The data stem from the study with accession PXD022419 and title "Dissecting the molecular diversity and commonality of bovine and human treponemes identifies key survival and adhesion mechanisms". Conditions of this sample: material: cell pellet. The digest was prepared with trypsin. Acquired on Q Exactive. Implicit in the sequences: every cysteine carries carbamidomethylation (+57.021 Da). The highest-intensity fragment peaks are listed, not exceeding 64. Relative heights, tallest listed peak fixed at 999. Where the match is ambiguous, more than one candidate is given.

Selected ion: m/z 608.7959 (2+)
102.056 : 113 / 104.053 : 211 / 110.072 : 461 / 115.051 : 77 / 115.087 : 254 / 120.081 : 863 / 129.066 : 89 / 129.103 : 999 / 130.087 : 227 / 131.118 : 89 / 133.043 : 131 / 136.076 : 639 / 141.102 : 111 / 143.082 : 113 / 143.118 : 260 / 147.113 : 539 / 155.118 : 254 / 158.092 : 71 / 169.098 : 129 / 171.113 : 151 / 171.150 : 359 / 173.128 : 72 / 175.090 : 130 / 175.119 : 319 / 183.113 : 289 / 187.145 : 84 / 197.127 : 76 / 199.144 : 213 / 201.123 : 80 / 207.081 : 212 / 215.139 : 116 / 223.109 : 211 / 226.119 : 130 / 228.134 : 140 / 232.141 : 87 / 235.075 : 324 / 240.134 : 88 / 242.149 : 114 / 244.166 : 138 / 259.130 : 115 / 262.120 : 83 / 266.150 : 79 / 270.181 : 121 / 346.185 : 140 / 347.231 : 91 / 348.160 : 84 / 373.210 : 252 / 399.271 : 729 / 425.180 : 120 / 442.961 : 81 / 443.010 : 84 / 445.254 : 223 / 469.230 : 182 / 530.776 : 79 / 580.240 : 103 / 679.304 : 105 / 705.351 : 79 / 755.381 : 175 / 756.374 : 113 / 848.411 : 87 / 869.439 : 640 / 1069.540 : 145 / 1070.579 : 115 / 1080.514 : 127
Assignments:
ion	m/z
y1 +R	175.12
y2 +G	232.14
y3 +N	346.19
y4 +V	445.25
y6 +FY	755.38
y7 +N	869.44
y9 +SI	1069.54
b2 +M(ox)S	235.08
b3 +I	348.16
y1-NH3	158.09
a2	207.08
NFY internal	425.18
immonium M	104.05
immonium F	120.08
immonium Y	136.08
Leading candidate: M(ox)SINFYVNGR
Match confidence: firm, 99%
Modifications: oxidation on M1
Theoretical neutral mass: 1215.5706 Da
Precursor error: +5.4 ppm
Cleavages seen: 8 of 9
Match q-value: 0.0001
Residues whose order the peaks leave open: F5-Y6